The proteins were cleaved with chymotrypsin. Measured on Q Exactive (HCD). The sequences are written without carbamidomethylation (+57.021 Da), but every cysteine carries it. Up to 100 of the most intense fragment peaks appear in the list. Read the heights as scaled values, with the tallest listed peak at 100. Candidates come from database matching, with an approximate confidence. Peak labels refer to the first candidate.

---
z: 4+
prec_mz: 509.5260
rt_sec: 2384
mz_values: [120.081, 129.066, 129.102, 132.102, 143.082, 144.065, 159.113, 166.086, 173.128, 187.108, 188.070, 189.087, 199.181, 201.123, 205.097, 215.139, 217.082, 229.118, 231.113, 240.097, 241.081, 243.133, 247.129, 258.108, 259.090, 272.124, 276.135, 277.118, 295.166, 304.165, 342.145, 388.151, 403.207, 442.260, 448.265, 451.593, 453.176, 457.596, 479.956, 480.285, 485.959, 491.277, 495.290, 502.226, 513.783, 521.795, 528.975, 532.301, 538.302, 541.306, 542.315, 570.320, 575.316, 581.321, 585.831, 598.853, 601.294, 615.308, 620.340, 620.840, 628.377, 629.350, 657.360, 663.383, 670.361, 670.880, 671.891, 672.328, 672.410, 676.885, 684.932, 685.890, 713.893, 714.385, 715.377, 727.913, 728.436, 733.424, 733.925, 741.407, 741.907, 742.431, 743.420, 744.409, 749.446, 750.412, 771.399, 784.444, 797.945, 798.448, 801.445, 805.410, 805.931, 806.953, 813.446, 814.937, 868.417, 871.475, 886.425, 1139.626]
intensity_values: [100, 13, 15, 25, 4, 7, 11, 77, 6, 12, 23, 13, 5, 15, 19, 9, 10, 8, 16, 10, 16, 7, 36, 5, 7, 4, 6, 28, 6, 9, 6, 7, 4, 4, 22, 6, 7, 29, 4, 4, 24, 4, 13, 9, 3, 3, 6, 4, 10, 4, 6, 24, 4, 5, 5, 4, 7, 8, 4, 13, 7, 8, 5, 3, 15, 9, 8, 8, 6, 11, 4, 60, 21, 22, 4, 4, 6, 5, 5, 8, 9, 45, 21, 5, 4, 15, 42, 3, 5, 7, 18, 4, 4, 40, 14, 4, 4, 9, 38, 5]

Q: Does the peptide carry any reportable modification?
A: Negative.

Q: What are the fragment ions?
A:
| m/z | ion |
|---|---|
| 166.086 | y1 |
| 657.360 | b5 |
| 542.315 | b9^2+ |
| 585.831 | b10^2+ |
| 629.350 | b11^2+ |
| 685.890 | b12^2+ |
| 457.596 | b12^3+ |
| 742.431 | b13^2+ |
| 495.290 | b13^3+ |
| 806.953 | b14^2+ |
| 538.302 | b14^3+ |
| 871.475 | b15^2+ |
| 581.321 | b15^3+ |
| 276.135 | y2-H2O |
| 277.118 | y2-NH3 |
| 620.340 | b11-H2O^2+ |
| 620.840 | b11-NH3^2+ |
| 676.885 | b12-H2O^2+ |
| 733.424 | b13-H2O^2+ |
| 733.925 | b13-NH3^2+ |
| 797.945 | b14-H2O^2+ |
| 798.448 | b14-NH3^2+ |
| 217.082 | a2 |
| 173.128 | internal IS-CO |
| 201.123 | internal IS |
| 215.139 | internal LE-CO |
| 240.097 | internal EQ-H2O |
| 241.081 | internal EE-H2O |
| 243.133 | internal LE |
| 258.108 | internal EQ |
| 259.090 | internal EE |
| 120.081 | Imm-F |

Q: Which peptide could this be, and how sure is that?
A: DERKKNAKISSLLEEQF [0.99]